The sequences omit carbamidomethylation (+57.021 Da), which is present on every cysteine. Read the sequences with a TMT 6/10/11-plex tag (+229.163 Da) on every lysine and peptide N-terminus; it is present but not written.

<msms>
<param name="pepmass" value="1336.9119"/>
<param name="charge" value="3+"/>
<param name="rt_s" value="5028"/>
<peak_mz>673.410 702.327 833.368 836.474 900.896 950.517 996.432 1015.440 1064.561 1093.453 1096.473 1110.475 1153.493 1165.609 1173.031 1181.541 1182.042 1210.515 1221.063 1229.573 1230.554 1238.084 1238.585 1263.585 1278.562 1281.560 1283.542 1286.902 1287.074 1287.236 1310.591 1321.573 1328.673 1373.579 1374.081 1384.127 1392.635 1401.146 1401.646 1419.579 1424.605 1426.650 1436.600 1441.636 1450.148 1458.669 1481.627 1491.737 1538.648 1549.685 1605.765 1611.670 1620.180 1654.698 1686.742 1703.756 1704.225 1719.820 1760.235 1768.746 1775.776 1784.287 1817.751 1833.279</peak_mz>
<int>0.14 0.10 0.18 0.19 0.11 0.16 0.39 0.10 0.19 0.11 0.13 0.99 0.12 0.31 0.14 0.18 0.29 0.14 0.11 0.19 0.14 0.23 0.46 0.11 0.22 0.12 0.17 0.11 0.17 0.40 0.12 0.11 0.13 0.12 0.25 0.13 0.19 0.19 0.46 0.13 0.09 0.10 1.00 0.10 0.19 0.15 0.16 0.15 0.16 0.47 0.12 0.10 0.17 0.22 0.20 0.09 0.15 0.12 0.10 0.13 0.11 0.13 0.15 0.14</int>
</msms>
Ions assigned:
ion	m/z
y8	1263.585
y9 +Y	1426.650
y11 +NY	1703.756
y18 2+	1287.074
b4	702.327
b5 +M	833.368
b6 +Y	996.432
b7 +N	1110.475
b9 +PN	1321.573
b10 +D	1436.600
b11 +I	1549.685
b12 +H	1686.742
b13 2+ +N	900.896
b16 2+ +NNY	1096.473
b17 2+ +N	1153.493
b18 2+ +N	1210.515
b20 2+ +YY	1373.579
y4-H3PO4	673.410
y5-H3PO4	836.474
y6-H3PO4	950.517
y7-H3PO4	1064.561
y8-H3PO4	1165.609
y9-H3PO4	1328.673
y10-H3PO4	1491.737
y11-H3PO4	1605.765
y12-H3PO4	1719.820
y17-H3PO4 2+	1181.541
y18-H3PO4 2+	1238.084
y18-NH3 2+	1278.562
y21-H3PO4 2+	1401.146
b7-NH3	1093.453
b10-NH3	1419.579
b19-NH3 2+	1283.542
y17-H3PO4 2+ isotope	1182.042
y18-H3PO4 2+ isotope	1238.585
b20 2+ isotope	1374.081
y21-H3PO4 2+ isotope	1401.646
Best hit: DNENMYNPNDIHNNNYNNYYTNNYS[Phospho]VEK
Probability: 99%
Calculated monoisotopic mass: 4007.7100 Da
Error: +1.0 ppm
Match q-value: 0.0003
From protein: Inner membrane complex protein 1e, putative (PF3D7_0304100, O97229)
Species: Plasmodium falciparum
Neutral mass: 4007.714 Da
Residues the ladder does not order: D1-N4, P8-N9, N14-Y16, T21-K28

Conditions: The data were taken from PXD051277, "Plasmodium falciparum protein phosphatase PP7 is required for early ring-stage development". Organism: Plasmodium falciparum 3D7. Recorded for this sample: strain: 3D7 DiCre PP7-HA:loxP; material: schizonts (saponin-lysed parasite pellet); medium: RPMI 1640 with Albumax II in human erythrocytes; extract: SMOAC phosphopeptide enrichment, basic reversed-phase fractionation; tmt channels: vehicle (DMSO) vs rapamycin-induced PP7 disruption, 5 each; fraction: fraction 4. The proteins had been digested by trypsin. Spectra were acquired by CID fragmentation; the instrument was Orbitrap Eclipse.